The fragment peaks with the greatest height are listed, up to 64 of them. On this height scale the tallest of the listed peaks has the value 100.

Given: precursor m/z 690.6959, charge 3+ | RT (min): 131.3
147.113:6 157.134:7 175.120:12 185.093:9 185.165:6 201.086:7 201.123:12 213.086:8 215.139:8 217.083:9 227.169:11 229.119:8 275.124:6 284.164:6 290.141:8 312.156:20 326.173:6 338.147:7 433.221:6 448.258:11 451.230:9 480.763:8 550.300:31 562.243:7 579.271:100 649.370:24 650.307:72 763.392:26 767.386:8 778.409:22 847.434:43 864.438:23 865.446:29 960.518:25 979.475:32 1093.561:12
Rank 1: EHALVVESILDTLAPFC(+57.02)R - 0.99
Modified residues: carbamidomethylation on C17
Molecular formula: C92H148N24O28S
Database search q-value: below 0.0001
Protein: isochorismate synthase (Pden_2382, A1B4M8)
Protein's organism: Paracoccus denitrificans
Observed mass: 2069.066 Da
Residues the ladder does not order: E1-A3, P15-C17
Identified fragments: 175.12 (y1), 201.12 (internal SI), 215.14 (internal TL), 217.08 (internal ES), 229.12 (internal VE), 290.14 (y4 2+), 338.15 (b3), 433.22 (b8 2+), 451.23 (b4), 480.76 (b9-H2O 2+), 550.30 (b5), 562.24 (y4-NH3), 579.27 (y4), 649.37 (b6), 650.31 (y5), 763.39 (y6), 778.41 (b7), 847.43 (b8-H2O), 864.44 (y7), 865.45 (b8), 960.52 (b9-H2O), 979.48 (y8)

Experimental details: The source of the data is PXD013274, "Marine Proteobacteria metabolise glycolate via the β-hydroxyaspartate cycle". The sample derives from Paracoccus denitrificans PD1222. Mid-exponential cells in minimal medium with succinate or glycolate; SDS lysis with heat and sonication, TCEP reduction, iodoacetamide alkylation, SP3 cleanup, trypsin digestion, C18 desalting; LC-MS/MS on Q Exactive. Recorded for this sample: strain: PD1222; material: cells; time: mid-exponential phase; extract: SDS lysate, tryptic peptides (SP3). Enzyme used for proteolysis: trypsin. Acquired on Q Exactive.